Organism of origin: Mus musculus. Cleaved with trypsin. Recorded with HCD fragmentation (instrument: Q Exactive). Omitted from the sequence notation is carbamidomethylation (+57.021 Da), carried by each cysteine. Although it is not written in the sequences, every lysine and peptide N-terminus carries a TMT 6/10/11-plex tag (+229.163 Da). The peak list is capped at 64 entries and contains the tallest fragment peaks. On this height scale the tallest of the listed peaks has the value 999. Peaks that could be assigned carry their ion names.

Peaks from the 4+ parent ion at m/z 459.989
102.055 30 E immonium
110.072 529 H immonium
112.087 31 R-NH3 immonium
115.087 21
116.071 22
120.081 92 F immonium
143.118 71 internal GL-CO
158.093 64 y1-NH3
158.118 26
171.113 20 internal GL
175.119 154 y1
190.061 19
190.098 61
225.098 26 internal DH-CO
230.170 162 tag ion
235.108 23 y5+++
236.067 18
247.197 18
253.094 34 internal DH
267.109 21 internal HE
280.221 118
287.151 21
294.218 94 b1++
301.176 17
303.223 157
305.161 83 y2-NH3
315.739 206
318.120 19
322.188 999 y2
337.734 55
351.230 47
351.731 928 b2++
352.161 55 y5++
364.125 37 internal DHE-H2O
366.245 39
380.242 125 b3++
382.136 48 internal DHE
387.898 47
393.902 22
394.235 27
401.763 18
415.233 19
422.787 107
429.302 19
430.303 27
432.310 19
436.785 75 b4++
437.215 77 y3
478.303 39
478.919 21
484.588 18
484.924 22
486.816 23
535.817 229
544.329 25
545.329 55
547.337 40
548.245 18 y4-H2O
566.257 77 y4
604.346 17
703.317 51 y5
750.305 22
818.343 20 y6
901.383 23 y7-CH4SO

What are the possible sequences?
1. KN(+0.98)GLM(+15.99)DHEDFR, almost certain, 99%